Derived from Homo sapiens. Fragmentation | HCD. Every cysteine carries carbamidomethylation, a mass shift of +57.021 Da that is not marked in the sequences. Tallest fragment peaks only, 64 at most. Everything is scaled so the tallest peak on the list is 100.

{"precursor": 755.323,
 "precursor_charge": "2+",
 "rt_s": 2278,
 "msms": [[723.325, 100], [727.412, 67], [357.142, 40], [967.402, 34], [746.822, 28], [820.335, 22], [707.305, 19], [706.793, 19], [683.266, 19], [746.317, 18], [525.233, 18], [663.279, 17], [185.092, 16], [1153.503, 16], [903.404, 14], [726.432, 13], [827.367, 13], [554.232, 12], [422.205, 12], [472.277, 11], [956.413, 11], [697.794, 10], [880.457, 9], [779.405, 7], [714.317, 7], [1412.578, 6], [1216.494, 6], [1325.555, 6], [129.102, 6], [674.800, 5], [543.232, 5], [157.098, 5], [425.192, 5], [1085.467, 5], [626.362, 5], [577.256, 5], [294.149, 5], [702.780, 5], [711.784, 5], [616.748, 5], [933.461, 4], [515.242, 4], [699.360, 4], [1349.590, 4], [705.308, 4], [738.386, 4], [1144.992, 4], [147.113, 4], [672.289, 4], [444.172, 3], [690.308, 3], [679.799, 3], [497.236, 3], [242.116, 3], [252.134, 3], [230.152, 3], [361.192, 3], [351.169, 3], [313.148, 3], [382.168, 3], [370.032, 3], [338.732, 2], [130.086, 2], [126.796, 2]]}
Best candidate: PSGDSVFHEEMM[Oxidation]K
Estimated confidence: confident
Mods: oxidation on M12 | Molecular formula: C63H96N16O23S2 | Theoretical neutral mass: 1508.6276 Da | Backbone bonds with an ion: 12 of 12 | Protein: Tubby-related protein 3 (TULP3, O75386) | Taxon: Homo sapiens | Observed mass: 1508.631 Da | Order taken from the database: none
Annotated peaks: 129.102 -> y1-H2O, 130.086 -> y1-NH3, 147.113 -> y1, 157.098 -> a2, 185.092 -> b2, 230.152 -> y2-CH4SO, 242.116 -> b3, 294.149 -> y2, 357.142 -> b4, 361.192 -> y3-CH4SO, 425.192 -> y3, 444.172 -> b5, 525.233 -> b6-H2O, 543.232 -> b6, 554.232 -> y4, 577.256 -> y9 2+, 663.279 -> y11 2+, 672.289 -> b7-H2O, 674.800 -> y12-CH4SO 2+, 683.266 -> y5, 690.308 -> b7, 697.794 -> y12-H2O 2+, 706.793 -> y12 2+, 723.325 -> p-CH4SO 2+, 746.317 -> p-H2O 2+, 746.822 -> p-H2O 2+ isotope, 820.335 -> y6, 827.367 -> b8, 903.404 -> y7-CH4SO, 956.413 -> b9, 967.402 -> y7, 1085.467 -> b10, 1153.503 -> y9, 1216.494 -> b11, 1325.555 -> y11, 1412.578 -> y12